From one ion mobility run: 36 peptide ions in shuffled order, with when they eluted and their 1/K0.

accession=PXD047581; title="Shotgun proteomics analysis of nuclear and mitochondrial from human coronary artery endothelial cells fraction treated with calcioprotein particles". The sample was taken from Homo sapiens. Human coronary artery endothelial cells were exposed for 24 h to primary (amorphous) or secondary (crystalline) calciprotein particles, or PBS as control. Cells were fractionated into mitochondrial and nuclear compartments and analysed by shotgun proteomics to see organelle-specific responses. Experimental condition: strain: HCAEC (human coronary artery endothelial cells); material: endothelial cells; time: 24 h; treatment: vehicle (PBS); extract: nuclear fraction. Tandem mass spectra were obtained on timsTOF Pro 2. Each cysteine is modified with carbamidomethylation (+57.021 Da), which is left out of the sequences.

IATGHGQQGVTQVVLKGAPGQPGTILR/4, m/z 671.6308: 28.6 min, 1/K0 0.946
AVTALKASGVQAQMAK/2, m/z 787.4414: 16.1 min, 1/K0 1.078
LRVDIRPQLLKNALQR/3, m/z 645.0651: 30.8 min, 1/K0 0.952
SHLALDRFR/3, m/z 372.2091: 13.5 min, 1/K0 0.711
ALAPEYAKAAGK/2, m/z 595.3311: 10.8 min, 1/K0 0.939
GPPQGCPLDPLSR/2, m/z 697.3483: 25.5 min, 1/K0 0.961
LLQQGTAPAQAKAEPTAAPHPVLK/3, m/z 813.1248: 19.3 min, 1/K0 1.089
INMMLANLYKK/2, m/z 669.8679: 29.7 min, 1/K0 1.015
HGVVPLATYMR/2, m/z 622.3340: 24.3 min, 1/K0 0.969
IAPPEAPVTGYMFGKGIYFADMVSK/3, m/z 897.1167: 48.6 min, 1/K0 0.994
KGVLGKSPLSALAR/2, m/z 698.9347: 21.3 min, 1/K0 1.002
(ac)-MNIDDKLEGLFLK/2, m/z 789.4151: 50.4 min, 1/K0 1.111
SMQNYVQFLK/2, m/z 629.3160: 33.9 min, 1/K0 0.944
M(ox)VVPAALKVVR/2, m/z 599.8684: 21.9 min, 1/K0 0.932
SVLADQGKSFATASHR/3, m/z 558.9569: 13.1 min, 1/K0 0.873
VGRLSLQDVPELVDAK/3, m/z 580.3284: 37.2 min, 1/K0 0.843
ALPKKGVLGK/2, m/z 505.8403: 8.3 min, 1/K0 0.877
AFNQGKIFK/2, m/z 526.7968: 13.5 min, 1/K0 0.872
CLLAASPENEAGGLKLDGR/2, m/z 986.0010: 30.0 min, 1/K0 1.173
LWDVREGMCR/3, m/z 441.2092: 21.5 min, 1/K0 0.763
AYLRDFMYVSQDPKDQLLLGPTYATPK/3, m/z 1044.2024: 43.5 min, 1/K0 1.072
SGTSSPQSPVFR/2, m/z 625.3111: 14.8 min, 1/K0 0.908
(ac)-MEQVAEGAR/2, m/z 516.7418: 21.7 min, 1/K0 0.846
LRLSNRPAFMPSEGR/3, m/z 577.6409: 19.8 min, 1/K0 0.840
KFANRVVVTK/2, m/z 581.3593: 8.5 min, 1/K0 0.921
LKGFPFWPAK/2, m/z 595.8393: 37.1 min, 1/K0 0.904
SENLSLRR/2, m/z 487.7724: 9.2 min, 1/K0 0.843
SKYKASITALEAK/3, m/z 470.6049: 12.3 min, 1/K0 0.808
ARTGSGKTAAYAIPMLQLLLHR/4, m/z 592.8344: 43.8 min, 1/K0 0.903
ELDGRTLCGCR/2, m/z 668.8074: 11.7 min, 1/K0 0.963
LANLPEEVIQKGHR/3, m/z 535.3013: 20.0 min, 1/K0 0.818
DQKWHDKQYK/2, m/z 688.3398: 7.2 min, 1/K0 0.961
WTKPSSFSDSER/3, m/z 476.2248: 12.7 min, 1/K0 0.823
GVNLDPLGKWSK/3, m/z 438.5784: 29.8 min, 1/K0 0.769
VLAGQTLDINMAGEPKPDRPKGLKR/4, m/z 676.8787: 22.0 min, 1/K0 0.918
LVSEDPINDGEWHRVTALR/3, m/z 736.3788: 30.9 min, 1/K0 0.929